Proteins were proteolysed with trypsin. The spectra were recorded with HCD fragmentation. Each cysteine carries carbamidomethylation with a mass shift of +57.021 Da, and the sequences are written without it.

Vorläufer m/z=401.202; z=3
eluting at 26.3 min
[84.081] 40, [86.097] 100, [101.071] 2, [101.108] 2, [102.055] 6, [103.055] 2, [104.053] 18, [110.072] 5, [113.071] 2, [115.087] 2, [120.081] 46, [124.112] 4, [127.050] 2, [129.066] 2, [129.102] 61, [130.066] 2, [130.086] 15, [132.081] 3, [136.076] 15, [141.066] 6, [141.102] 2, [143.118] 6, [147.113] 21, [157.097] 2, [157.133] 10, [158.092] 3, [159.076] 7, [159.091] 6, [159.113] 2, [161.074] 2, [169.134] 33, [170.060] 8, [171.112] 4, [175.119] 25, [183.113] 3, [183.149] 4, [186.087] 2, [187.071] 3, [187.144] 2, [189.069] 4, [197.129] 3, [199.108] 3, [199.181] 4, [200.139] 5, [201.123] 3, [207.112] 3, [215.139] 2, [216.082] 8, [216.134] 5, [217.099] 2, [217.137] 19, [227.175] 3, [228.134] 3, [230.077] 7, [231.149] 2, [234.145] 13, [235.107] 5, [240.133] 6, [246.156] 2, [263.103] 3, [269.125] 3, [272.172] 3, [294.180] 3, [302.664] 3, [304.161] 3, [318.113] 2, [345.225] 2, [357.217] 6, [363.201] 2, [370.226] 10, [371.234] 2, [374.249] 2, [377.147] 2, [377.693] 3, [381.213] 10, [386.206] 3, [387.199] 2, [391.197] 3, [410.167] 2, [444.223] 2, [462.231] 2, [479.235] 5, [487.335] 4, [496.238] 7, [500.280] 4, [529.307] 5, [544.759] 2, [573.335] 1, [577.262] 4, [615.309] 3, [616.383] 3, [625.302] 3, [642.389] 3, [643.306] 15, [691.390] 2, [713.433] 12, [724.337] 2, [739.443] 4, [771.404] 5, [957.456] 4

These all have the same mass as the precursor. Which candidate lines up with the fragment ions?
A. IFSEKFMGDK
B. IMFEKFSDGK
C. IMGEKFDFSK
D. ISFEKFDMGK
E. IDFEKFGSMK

Chosen: C (IMGEKFDFSK).

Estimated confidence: 99%
Peak assignments:
* 84.081 = imm K-NH3
* 86.097 = imm L/I
* 101.108 = imm K
* 102.055 = imm E
* 104.053 = imm M
* 120.081 = imm F
* 129.102 = y1-H2O
* 130.086 = y1-NH3
* 147.113 = y1
* 216.134 = y2-H2O
* 217.137 = a2
* 234.145 = y2
* 318.113 = MGE internal
* 363.201 = y3-H2O
* 377.693 = y6-NH3++
* 381.213 = y3
* 386.206 = y6++
* 391.197 = KFD internal
* 479.235 = y8++
* 496.238 = y4
* 544.759 = y9++
* 625.302 = y5-H2O
* 643.306 = y5
* 771.404 = y6
Looks chimeric with: FDNLPELAKR, 3+, precursor 401.56. Ions: y1 175.119, b2 263.103, y3 374.249, b3 377.147, y4 487.335, y6 713.433